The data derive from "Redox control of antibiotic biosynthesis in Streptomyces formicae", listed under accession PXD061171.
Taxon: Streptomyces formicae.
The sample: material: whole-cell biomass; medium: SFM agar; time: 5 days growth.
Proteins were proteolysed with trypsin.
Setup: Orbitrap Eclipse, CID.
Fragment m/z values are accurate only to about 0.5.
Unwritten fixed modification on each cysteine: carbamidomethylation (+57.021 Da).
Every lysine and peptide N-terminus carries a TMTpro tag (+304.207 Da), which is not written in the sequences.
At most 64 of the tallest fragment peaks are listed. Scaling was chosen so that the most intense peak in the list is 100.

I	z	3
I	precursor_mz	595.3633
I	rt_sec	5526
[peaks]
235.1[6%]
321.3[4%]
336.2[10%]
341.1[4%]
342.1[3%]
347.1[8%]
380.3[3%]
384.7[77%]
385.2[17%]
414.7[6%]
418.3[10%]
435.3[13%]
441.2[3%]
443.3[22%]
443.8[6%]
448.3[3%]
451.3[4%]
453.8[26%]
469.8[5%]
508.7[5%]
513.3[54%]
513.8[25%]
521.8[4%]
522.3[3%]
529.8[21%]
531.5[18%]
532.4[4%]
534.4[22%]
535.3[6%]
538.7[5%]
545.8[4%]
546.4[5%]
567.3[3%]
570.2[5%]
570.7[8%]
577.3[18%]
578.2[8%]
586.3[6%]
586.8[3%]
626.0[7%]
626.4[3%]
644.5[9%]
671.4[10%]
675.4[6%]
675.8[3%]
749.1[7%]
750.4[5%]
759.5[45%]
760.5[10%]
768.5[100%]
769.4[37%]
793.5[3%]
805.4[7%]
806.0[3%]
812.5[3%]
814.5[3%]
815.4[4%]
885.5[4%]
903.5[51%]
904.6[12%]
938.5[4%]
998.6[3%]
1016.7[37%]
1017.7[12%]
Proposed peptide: IILDSGLPHVFLR
ID confidence: 0.99
Modifications: only the fixed ones
Matched intensity: 71%
Bonds covered: 11 of 12
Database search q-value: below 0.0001
Precursor neutral mass: 1783.068 Da
Order taken from the database: L12-R13
Assignments:
ion	m/z
y5²⁺	336.2
y6²⁺	384.7
b1	418.3
y3	435.3
y7²⁺	441.2
b6-H2O²⁺	443.3
y8²⁺	469.8
y9²⁺	513.3
b2	531.5
b2 iso1	532.4
y4	534.4
y4 iso1	535.3
y10²⁺	570.7
b9²⁺	626.0
b3	644.5
y5	671.4
b11²⁺	749.1
b4	759.5
b4 iso1	760.5
y6	768.5
y6 iso1	769.4
b6-H2O	885.5
b6	903.5
b6 iso1	904.6
y8	938.5
b7-H2O	998.6
b7	1016.7
b7 iso1	1017.7